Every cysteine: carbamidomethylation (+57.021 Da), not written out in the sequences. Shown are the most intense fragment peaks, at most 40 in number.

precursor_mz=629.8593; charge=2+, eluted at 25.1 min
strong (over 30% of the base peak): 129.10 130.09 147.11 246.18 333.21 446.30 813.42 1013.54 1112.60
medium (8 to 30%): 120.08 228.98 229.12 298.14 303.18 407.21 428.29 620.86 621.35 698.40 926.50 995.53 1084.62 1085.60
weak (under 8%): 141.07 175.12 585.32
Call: RVNSAGLDLSVK, probability 0.99
Modified residues: none
Elemental formula: C53H95N17O18
Monoisotopic mass: 1257.7041 Da
Precursor error: -0.0 ppm
Protein: Bifunctional protein PutA (putA, A0A0H3C5Q1)
Protein's organism: Caulobacter vibrioides
Order not shown by the fragments: R1-G6
Fragment matches:
- 129.10: y1-18
- 130.09: y1-17
- 147.11: y1
- 229.12: internal LD
- 246.18: y2
- 333.21: y3
- 407.21: b8^2
- 428.29: y4-18
- 446.30: y4
- 585.32: b6
- 620.86: precursor-18^2
- 621.35: precursor-17^2
- 698.40: b7
- 813.42: b8
- 926.50: b9
- 995.53: b10-18
- 1013.54: b10
- 1112.60: b11

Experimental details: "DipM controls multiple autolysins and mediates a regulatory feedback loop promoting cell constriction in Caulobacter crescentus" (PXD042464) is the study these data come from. The sample was taken from Caulobacter vibrioides. The protein sample was treated with trypsin for digestion. For these measurements the instrument was Q Exactive Plus and fragmentation was done by HCD.